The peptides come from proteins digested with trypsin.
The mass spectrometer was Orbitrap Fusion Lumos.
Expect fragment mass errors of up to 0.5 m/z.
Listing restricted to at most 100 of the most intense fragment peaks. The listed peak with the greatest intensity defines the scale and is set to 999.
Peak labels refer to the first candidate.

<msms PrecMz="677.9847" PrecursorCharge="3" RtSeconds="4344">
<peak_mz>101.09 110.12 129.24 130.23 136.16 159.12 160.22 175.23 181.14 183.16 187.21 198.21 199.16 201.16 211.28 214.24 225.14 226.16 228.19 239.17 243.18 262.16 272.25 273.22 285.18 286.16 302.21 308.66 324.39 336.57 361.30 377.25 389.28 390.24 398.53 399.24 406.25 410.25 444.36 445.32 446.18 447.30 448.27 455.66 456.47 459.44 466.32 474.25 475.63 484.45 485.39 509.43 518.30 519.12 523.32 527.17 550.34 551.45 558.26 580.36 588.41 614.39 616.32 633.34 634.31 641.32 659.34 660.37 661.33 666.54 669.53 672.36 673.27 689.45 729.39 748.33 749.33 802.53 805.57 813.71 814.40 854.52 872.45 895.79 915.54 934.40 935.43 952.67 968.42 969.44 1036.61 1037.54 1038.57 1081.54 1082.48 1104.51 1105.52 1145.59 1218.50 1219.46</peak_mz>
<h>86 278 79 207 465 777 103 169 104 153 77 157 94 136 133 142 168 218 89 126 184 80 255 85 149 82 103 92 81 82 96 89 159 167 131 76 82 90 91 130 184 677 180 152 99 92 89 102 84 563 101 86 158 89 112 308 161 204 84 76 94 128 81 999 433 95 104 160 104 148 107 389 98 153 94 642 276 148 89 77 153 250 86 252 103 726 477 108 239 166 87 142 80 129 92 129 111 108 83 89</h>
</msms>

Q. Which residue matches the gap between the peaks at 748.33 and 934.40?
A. Difference 186.07, in line with tryptophan (W) (residue mass 186.08).

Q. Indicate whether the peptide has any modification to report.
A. Modifications to report: none.

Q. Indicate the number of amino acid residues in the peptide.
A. The peptide has 17 residues.

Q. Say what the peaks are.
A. 175.23 y1 | 262.16 y2 | 390.24 y3 | 447.30 y4 | 633.34 y5 | 748.33 y6 | 934.40 y7 | 1104.51 y9 | 952.67 y16^2 | 243.18 b2 | 406.25 b3 | 814.40 b7 | 616.32 y5-NH3 | 225.14 b2-H2O | 226.16 b2-NH3 | 446.18 b4-NH3 | 558.26 b5-H2O | 659.34 b6-H2O | 660.37 b6-NH3 | 484.45 b9-H2O^2 | 101.09 a1 | 672.36 precursor-H2O^3 | 110.12 imm. H | 136.16 imm. Y | 159.12 imm. W | 448.27 y4 isotope | 634.31 y5 isotope | 749.33 y6 isotope | 935.43 y7 isotope | 1105.52 y9 isotope

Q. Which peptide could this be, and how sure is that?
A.
  QNYGLTHNGIWDWGQSR, 99%